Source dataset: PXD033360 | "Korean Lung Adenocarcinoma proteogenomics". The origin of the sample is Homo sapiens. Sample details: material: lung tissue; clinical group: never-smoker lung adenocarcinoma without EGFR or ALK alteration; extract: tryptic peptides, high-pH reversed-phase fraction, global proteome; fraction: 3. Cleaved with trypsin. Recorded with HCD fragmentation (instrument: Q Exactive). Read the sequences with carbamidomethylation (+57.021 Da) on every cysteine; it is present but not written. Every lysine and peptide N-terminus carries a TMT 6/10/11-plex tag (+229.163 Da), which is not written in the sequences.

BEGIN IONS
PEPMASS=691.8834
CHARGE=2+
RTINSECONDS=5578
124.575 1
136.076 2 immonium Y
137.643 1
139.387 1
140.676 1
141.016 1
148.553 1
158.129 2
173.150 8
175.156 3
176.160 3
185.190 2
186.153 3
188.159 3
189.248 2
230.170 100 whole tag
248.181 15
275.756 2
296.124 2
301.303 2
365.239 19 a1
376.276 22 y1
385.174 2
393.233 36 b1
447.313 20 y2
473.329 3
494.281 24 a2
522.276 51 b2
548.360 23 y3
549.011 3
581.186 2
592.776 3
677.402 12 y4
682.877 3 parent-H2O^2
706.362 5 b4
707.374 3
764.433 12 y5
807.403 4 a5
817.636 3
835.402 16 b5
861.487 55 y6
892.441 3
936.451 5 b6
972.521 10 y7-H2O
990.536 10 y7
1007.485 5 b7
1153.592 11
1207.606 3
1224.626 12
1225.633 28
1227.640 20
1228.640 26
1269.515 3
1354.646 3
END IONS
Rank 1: YEPSETAK, probability 0.99
PTMs: only the fixed ones
Calculated mass: 1381.7495 Da
Matched intensity: 70%
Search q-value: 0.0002
Order taken from the database: none